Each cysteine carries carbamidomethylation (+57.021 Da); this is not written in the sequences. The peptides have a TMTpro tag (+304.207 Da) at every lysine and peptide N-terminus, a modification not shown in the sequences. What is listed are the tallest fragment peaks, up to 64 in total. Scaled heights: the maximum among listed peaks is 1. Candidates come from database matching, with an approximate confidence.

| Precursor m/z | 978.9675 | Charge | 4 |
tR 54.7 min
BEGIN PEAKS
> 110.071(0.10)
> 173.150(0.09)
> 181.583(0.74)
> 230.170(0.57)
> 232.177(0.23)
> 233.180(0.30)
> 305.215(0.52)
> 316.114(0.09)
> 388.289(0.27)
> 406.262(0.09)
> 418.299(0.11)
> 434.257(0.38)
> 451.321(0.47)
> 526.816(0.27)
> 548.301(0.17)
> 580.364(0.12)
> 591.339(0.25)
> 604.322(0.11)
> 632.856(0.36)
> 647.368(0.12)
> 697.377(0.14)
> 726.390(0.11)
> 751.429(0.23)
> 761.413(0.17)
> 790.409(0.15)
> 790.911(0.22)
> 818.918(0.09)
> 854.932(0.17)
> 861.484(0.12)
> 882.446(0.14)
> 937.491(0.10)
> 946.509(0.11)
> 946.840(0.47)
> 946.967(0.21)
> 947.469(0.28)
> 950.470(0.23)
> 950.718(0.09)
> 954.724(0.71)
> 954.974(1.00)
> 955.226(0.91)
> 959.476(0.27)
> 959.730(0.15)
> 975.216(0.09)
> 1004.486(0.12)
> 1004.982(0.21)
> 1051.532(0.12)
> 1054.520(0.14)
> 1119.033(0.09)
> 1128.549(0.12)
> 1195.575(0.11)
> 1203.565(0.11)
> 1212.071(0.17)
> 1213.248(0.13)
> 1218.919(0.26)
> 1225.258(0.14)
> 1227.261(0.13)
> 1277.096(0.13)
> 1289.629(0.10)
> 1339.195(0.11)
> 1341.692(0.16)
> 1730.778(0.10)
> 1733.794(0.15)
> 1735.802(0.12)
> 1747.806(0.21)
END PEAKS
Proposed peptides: {"EKGEET(+79.97)EGEEVDEQGEIERNGEGNEK": 0.99}
Mods: phosphorylation on T6 | Precursor mass error: +1.1 ppm | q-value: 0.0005 | From protein: Uncharacterized protein (PF3D7_0723400, Q8IBL9) | Taxon: Plasmodium falciparum | Observed mass: 3911.841 Da
Peak identities: cleaved tag = 305.215, int. GEE = 316.114, a1 = 406.262, b1 = 434.257, y1 = 451.321, b4²⁺ = 526.816, y2 = 580.364, b5²⁺ = 591.339, y8²⁺ = 604.322, b6-H3PO4²⁺ = 632.856, b7-H3PO4²⁺ = 697.377, y4 = 751.429, b9-H3PO4²⁺ = 790.409, b9-H3PO4²⁺ isotope = 790.911, b10-H3PO4²⁺ = 854.932, y13²⁺ = 882.446, y6 = 937.491, y14²⁺ = 946.967, y14²⁺ isotope = 947.469, y15²⁺ = 1004.486, y15²⁺ isotope = 1004.982, y7 = 1051.532, b15-H3PO4²⁺ = 1119.033

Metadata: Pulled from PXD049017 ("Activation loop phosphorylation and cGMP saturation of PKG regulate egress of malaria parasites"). Sample species: Plasmodium falciparum 3D7. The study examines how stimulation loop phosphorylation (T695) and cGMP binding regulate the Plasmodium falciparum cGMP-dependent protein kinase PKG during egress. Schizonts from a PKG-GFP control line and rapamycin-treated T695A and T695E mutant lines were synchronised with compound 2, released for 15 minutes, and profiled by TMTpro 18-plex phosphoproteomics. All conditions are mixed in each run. Sample conditions: strain: 3D7; material: schizonts; treatment: compound 2 for 2 h then washout for 15 min; extract: phosphopeptides (SMOAC TiO2 and Fe-NTA), high pH reversed-phase fraction; tmt mix: PKG-GFP control, pkg T695A and pkg T695E lines (rapamycin treated), 3 biological x 2 technical replicates; fraction: 4. Digest: trypsin. For these measurements the instrument was Orbitrap Eclipse and fragmentation was done by HCD.